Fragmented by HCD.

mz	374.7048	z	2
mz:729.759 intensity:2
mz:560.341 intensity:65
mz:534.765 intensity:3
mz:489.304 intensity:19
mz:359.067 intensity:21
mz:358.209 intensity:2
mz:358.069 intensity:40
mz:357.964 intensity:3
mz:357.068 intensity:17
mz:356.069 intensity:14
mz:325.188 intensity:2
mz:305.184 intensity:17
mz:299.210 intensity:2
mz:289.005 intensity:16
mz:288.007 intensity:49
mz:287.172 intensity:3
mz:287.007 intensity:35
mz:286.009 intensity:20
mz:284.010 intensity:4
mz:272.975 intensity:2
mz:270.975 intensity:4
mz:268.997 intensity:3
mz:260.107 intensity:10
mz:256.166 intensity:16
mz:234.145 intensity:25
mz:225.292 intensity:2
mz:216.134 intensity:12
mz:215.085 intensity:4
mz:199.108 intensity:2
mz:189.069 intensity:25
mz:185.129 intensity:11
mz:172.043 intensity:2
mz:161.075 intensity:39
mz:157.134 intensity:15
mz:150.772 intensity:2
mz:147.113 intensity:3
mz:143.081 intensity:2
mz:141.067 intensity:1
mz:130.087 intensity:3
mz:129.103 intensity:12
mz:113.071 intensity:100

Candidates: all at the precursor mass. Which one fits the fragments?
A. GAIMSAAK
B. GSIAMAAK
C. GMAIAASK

Option C: GMAIAASK. The matched b and y ions number 1 for A, 1 for B and 7 for C.

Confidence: 99%
Ion assignments: y1-H2O = 129.103, y1-NH3 = 130.087, y1 = 147.113, a2 = 161.075, b2 = 189.069, y2-H2O = 216.134, y2 = 234.145, internal-AIA = 256.166, b3 = 260.107, y3-H2O = 287.172, y3 = 305.184, y4-H2O = 358.209, y5 = 489.304, y6 = 560.341